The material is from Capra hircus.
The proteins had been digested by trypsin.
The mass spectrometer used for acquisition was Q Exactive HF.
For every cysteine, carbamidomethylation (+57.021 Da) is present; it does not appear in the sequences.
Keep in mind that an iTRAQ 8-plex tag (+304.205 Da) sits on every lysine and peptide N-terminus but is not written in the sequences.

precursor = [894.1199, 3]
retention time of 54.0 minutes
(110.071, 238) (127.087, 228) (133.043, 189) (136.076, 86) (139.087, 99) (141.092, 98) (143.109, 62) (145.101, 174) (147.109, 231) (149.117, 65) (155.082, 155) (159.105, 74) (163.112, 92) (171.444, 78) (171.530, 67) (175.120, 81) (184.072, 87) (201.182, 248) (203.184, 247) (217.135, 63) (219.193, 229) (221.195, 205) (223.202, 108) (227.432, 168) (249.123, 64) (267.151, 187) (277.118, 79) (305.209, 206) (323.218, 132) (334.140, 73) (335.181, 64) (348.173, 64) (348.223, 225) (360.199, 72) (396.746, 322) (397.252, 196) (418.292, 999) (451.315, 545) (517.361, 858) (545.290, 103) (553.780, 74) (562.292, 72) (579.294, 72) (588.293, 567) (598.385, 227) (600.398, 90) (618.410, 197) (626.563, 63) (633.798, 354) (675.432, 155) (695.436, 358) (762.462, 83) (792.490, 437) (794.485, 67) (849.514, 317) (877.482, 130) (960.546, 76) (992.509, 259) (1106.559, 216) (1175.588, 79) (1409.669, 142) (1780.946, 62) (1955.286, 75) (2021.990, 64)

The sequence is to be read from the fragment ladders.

A neutral mass of 2679.338 Da follows from the precursor at m/z 894.1199 with charge 3+.

y ladder from the C-terminus, baseline water + proton = 19.018:
y1 451.315: +432.297 = K(+304.21)
y2 598.385: +147.070 = F
y3 695.436: +97.051 = P
y4 792.490: +97.054 = P
y5 849.514: +57.024 = G
Last y -> MH+ (whole peptide): 1830.83 = an unread stretch

b ions read from the N-terminal end; the starting point is a proton (1.007):
b1 418.292: +417.285 = L/I with the terminal +304.21
b2 517.361: +99.069 = V
b3 618.410: +101.049 = T
b4 675.432: +57.022 = G
b5 762.462: +87.030 = S
b6 877.482: +115.020 = D
b7 992.509: +115.027 = D
b8 1106.559: +114.050 = N

b 1106.559 plus y 849.514 differs from the neutral mass plus two protons by 725.28 = an unread stretch

These singly charged ions give only part of the sequence: LVTGSDDN[gap 725.28]GPPFK. Each L may be isoleucine.

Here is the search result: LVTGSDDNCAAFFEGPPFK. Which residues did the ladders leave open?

The gap of 725.28 is C(cam)AAFFE, calculated 725.284.
Calculated mass 2679.346 Da; observed 2679.338 Da.

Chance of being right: 99%
Peak identities: 127.087 (internal-GP-CO) | 133.043 (immonium C(cam)) | 155.082 (internal-GP) | 249.123 (internal-FE-CO) | 277.118 (internal-FE) | 305.209 (whole tag) | 334.140 (internal-FEG) | 348.223 (y3(2+)) | 396.746 (y4(2+)) | 418.292 (b1) | 451.315 (y1) | 517.361 (b2) | 598.385 (y2) | 600.398 (b3-H2O) | 618.410 (b3) | 675.432 (b4) | 695.436 (y3) | 762.462 (b5) | 792.490 (y4) | 849.514 (y5) | 877.482 (b6) | 960.546 (y6-H2O) | 992.509 (b7) | 1106.559 (b8)